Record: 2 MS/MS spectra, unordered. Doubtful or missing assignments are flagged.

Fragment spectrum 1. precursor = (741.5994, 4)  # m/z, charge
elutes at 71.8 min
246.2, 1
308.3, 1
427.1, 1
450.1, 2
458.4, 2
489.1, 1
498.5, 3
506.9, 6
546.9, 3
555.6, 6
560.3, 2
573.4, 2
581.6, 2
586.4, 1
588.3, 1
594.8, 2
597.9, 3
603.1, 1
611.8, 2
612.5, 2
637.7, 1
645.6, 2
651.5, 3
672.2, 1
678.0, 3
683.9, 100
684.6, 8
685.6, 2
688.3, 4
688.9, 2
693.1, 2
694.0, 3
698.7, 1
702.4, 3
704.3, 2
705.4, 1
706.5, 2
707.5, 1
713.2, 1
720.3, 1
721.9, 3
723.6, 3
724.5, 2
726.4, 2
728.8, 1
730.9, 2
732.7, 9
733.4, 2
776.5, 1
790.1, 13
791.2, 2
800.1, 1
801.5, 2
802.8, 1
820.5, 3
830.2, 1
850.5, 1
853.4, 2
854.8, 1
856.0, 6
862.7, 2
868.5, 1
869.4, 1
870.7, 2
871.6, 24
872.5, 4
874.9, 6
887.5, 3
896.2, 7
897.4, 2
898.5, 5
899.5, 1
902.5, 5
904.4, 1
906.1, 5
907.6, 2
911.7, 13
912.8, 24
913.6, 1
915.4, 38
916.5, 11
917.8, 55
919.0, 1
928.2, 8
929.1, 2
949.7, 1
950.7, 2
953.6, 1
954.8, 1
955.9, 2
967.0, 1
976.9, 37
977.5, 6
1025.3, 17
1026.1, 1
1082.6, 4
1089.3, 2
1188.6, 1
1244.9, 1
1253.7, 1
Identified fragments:
732.7	y14^2
790.1	y15^2
871.6	y16^2
928.2	y17^2
976.9	y18^2
1025.3	y19^2
683.9	y19^3
917.8	y25^3
915.4	b8
506.9	b9^2
611.8	b11^2
916.5	b8 isotope
Possible peptides:
  [Carbamidomethyl]-GVEYHSANPPLYDSSTFHQTSLGGDVK [45%]
  GVEYH[Carbamidomethyl]SANPPLYDSSTFHQTSLGGDVK [20%]
  GVE[Carbamidomethyl]YHSANPPLYDSSTFHQTSLGGDVK [5%]
  something else [30%]

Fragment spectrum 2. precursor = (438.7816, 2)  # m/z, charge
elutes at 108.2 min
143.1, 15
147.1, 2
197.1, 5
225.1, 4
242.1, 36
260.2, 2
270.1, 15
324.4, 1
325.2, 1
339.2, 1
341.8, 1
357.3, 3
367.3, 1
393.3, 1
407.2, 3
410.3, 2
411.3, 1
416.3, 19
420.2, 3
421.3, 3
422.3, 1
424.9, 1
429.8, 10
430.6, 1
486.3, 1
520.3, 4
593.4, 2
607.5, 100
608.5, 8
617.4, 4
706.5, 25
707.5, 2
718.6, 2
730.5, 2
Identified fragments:
147.1	y1
260.2	y2
520.3	y4
607.5	y5
706.5	y6
270.1	b2
357.3	b3
617.4	b5
730.5	b6
143.1	a1
242.1	a2
429.8	precursor-H2O^2
608.5	y5 isotope
707.5	y6 isotope
Possible peptides:
  [Carbamidomethyl]-IVSFLIK [85%]
  something else [15%]

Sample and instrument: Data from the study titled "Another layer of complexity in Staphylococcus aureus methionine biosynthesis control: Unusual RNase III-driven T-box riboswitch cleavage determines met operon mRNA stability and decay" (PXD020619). Sample source (organism): Staphylococcus aureus subsp. aureus str. Newman. Experimental condition: strain: Newman; material: cells; medium: chemically defined medium without methionine; treatment: methionine addition after methionine deprivation; dose: 10 mM methionine; time: 60 min after methionine addition; method: Orbitrap Elite, label-free. The protein sample was treated with trypsin for digestion. Fragmentation = CID. Fragments were measured at unit resolution, so match them within 0.5 m/z.